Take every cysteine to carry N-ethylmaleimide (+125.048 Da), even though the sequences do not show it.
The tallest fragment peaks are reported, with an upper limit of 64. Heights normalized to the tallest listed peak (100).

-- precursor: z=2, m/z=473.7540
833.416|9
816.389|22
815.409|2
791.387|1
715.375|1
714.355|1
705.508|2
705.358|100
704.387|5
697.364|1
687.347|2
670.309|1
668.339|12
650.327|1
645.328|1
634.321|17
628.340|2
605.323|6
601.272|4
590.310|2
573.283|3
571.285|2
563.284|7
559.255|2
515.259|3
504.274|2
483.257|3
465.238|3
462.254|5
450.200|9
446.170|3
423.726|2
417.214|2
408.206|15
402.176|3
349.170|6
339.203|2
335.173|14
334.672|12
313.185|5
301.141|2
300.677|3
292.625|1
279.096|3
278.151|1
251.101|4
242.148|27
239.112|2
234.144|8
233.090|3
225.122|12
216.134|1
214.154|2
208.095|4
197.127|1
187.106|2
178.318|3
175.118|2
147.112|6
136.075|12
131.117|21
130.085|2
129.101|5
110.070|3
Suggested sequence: LQAAIDGMK
Conf.: confident, 99%
Monoisotopic mass: 945.4954 Da | Precursor error: -2.0 ppm | Share of listed intensity explained: 62% | Bonds covered: 8 of 8 | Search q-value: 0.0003 | Organism: Rhodotorula toruloides | Residues whose order the peaks leave open: none
Peaks accounted for:
833.416|9 (y8)
816.389|22 (y8-NH3)
815.409|2 (y8-H2O)
791.387|1 (none)
715.375|1 (none)
714.355|1 (none)
705.508|2 (none)
705.358|100 (y7)
704.387|5 (none)
697.364|1 (none)
687.347|2 (y7-H2O)
670.309|1 (none)
668.339|12 (none)
650.327|1 (none)
645.328|1 (none)
634.321|17 (y6)
628.340|2 (none)
605.323|6 (none)
601.272|4 (none)
590.310|2 (none)
573.283|3 (none)
571.285|2 (none)
563.284|7 (y5)
559.255|2 (none)
515.259|3 (none)
504.274|2 (none)
483.257|3 (none)
465.238|3 (precursor-NH3++)
462.254|5 (none)
450.200|9 (y4)
446.170|3 (none)
423.726|2 (none)
417.214|2 (y8++)
408.206|15 (y8-H2O++)
402.176|3 (none)
349.170|6 (none)
339.203|2 (none)
335.173|14 (y3)
334.672|12 (none)
313.185|5 (b3)
301.141|2 (none)
300.677|3 (none)
292.625|1 (none)
279.096|3 (none)
278.151|1 (y2)
251.101|4 (none)
242.148|27 (b2)
239.112|2 (none)
234.144|8 (none)
233.090|3 (none)
225.122|12 (b2-NH3)
216.134|1 (none)
214.154|2 (a2)
208.095|4 (none)
197.127|1 (none)
187.106|2 (none)
178.318|3 (none)
175.118|2 (none)
147.112|6 (y1)
136.075|12 (none)
131.117|21 (none)
130.085|2 (y1-NH3)
129.101|5 (y1-H2O)
110.070|3 (none)
Another precursor seems to contribute: KGDYHLVTTLDR [z=3] - 175.118 [y1] | 504.274 [y4] | 601.272 [b5] | 605.323 [y5] | 704.387 [y6] | 714.355 [b6]

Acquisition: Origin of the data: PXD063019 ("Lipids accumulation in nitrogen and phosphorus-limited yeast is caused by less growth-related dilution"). The study's record names Yarrowia lipolytica and Rhodotorula toruloides. Digestion was done with trypsin. These are HCD spectra.